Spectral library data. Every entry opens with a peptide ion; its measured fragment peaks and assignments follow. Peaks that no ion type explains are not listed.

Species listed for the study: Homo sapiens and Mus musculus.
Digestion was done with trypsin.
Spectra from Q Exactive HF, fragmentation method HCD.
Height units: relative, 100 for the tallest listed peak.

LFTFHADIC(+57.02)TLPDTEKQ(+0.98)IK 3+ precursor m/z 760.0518
120.081 41 imm. F
129.102 38 y1-H2O
130.087 19 y1-NH3
133.043 20 imm. C(cam)
147.112 28 y1
185.092 7 internal PD-CO
213.087 8 internal PD
233.165 31 a2
260.196 22 y2
261.159 10 b2
443.178 10 internal PDTE
480.254 37 y8(2+)
517.334 10 y4
571.268 16 internal PDTEK
700.313 19 internal PDTEKQ(+0.98)
747.423 20 y6
832.402 29 b7
862.443 8 y7
945.489 19 b8
959.502 100 y8
1105.515 9 b9
1188.559 18 b10-H2O
Posterior probability: 95%

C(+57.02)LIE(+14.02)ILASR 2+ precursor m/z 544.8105
133.043 9 a1
175.119 17 y1
199.181 5 internal LI-CO
227.175 5 internal LI
229.154 6 internal IE(+14.02)-CO
245.125 3 y2-NH3
246.127 100 a2
257.149 7 internal IE(+14.02)
274.122 37 b2
316.162 2 y3-NH3
333.189 7 y3
370.233 6 internal LIE(+14.02)
387.206 11 b3
446.273 14 y4
559.355 22 y5
702.415 46 y6
815.498 43 y7
Posterior probability: 90%